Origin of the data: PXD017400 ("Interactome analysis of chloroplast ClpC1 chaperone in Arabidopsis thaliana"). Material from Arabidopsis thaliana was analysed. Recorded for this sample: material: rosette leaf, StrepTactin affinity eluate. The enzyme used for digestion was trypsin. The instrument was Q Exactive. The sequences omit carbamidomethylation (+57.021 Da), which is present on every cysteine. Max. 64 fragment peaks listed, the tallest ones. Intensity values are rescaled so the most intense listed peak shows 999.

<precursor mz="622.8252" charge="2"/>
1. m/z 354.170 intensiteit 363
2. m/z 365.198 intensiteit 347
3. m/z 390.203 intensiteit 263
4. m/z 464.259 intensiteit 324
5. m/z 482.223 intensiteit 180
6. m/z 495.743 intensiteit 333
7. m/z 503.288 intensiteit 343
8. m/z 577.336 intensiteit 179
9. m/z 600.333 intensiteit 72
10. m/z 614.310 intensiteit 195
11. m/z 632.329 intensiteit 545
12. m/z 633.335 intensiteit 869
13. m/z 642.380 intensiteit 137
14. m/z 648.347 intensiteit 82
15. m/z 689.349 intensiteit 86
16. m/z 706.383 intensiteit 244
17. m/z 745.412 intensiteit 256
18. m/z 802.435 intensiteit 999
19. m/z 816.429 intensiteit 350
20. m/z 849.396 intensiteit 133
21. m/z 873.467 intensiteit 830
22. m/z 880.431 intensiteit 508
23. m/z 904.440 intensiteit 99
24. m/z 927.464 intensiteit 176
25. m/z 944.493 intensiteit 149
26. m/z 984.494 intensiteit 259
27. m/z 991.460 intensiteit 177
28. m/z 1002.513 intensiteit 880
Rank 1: EIEAGIELNEK, 99%
Modifications: none | Molecular formula: C53H89N13O21 | Intensity explained: 55% | Bonds covered: 7 of 10
What each peak is: 354.170 = b3-H2O | 390.203 = y3 | 482.223 = b5-H2O | 503.288 = y4 | 614.310 = p-NH3++ | 632.329 = y5 | 745.412 = y6 | 802.435 = y7 | 873.467 = y8 | 984.494 = y9-H2O | 1002.513 = y9